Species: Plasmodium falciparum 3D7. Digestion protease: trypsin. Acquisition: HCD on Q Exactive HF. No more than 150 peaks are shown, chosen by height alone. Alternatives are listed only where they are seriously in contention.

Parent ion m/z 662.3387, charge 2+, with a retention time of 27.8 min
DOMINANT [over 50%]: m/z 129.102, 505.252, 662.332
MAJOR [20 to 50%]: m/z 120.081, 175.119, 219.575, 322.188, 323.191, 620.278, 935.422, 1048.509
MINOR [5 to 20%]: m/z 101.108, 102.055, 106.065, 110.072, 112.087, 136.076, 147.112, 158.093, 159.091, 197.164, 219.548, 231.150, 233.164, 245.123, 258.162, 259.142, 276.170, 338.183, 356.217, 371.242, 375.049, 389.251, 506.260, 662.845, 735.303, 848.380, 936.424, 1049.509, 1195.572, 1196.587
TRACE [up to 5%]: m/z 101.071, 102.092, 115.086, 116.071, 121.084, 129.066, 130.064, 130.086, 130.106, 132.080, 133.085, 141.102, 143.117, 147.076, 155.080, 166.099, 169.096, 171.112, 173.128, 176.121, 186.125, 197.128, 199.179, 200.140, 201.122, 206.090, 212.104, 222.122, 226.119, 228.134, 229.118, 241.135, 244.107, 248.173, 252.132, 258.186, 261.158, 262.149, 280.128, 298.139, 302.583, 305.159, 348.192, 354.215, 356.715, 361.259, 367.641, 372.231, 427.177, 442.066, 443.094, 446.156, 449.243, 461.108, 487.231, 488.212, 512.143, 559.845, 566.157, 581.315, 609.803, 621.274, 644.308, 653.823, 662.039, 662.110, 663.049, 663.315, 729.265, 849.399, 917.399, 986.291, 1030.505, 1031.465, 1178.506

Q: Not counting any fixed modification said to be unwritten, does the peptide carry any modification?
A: No, none.

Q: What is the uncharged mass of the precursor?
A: First m/z − 1.00728, then × 2: 1322.663 Da.

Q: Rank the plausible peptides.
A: KFISLDDGWSR (prob. 99%)

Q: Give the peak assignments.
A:
  101.108 a1
  112.087 imm. R-NH3
  120.081 imm. F
  121.084 imm. F 13C
  158.093 y1-NH3
  159.091 imm. W
  173.128 int(IS-CO)
  175.119 y1
  176.121 y1 13C
  201.122 int(IS)
  229.118 int(LD)
  233.164 int(FI-CO)
  244.107 int(GW)
  245.123 y2-NH3
  248.173 a2
  258.162 b2-H2O
  259.142 b2-NH3
  261.158 int(FI)
  262.149 y2
  276.170 b2
  348.192 int(FIS)
  361.259 a3
  371.242 b3-H2O
  372.231 b3-NH3
  389.251 b3
  505.252 y4
  506.260 y4 13C
  620.278 y5
  653.823 precursor-NH3^2+
  735.303 y6
  848.380 y7
  917.399 y8-H2O
  935.422 y8
  936.424 y8 13C
  1030.505 y9-H2O
  1031.465 y9-NH3
  1048.509 y9
  1049.509 y9 13C
  1195.572 y10

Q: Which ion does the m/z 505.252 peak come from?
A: m/z 505.252 is labelled y4, which refers to the last 4 residues (GWSR), charge 1+.

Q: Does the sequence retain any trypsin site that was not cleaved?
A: Uncut after K1; total 1.